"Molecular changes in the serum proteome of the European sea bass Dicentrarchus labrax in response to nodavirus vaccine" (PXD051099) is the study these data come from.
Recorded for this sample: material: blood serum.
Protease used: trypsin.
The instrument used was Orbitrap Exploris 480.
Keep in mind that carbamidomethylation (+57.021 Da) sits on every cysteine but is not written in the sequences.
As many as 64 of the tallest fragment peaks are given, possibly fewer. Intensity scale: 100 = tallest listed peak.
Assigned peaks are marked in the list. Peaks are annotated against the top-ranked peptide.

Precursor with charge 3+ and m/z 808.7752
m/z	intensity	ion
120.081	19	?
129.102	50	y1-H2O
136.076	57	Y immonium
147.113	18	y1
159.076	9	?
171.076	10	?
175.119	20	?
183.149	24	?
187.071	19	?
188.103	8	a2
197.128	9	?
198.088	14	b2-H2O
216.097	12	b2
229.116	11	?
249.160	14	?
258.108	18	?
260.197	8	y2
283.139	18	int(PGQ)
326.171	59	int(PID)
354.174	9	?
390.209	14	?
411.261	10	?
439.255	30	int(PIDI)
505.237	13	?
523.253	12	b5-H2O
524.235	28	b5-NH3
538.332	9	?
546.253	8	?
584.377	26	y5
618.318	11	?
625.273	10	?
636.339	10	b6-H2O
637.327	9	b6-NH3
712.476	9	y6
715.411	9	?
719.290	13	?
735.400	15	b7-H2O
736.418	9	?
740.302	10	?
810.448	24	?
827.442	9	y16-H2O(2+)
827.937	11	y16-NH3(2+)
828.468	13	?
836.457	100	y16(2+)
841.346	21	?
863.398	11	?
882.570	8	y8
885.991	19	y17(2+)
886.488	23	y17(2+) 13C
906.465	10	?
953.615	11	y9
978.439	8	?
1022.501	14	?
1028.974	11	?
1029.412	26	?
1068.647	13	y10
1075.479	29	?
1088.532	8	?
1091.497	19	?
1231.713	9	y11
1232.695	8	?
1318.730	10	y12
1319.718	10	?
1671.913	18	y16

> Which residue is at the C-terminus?
Lysine, written K.

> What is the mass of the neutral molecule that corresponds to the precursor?
In daltons, 2423.304, from (m/z − 1.00728) × 3.

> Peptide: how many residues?
23 amino acid residues.

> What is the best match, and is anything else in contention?
#1 QSPIDIVPGQASYDAGLKPLNLK - 99%

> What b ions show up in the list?
b2.

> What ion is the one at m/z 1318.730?
The m/z 1318.730 peak is y12, meaning the last 12 residues (SYDAGLKPLNLK), charge 1+.